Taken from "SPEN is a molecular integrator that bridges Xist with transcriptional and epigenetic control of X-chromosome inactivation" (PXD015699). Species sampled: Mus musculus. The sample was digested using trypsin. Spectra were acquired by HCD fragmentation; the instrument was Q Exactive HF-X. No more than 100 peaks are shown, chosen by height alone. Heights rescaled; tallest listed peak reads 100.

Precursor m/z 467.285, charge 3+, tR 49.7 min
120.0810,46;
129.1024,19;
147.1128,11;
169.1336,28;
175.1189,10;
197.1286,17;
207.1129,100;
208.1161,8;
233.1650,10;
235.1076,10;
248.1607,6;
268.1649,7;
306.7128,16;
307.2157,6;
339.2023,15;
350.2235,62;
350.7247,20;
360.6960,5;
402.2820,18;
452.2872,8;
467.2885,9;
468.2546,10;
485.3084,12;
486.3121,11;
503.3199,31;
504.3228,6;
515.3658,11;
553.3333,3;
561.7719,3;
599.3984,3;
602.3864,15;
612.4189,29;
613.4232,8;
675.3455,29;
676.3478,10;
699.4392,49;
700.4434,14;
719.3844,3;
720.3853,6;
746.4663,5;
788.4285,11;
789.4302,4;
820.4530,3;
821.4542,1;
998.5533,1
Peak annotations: immonium F (120.0810), b5 (675.3455), y5 (612.4189), y3 (402.2820), y5^2 (306.7128), y4 (515.3658), b6 (788.4285), y1 (175.1189), b5 13C (676.3478), precursor^3 (467.2885), y5 13C (613.4232), y5^2 13C (307.2157), b6 13C (789.4302)
Candidate: LERFEIPIKVR [0.99]
PTMs: none | Formula: C65H110N18O16 | Theoretical neutral mass: 1398.8347 Da | Intensity explained: 29% | Backbone bonds with an ion: 5 of 10 | Source protein: Long-chain-fatty-acid--CoA ligase 4 (Acsl4, Q9QUJ7) | Protein positions: 662-672 | Protein's organism: Mus musculus | Precursor neutral mass: 1398.833 Da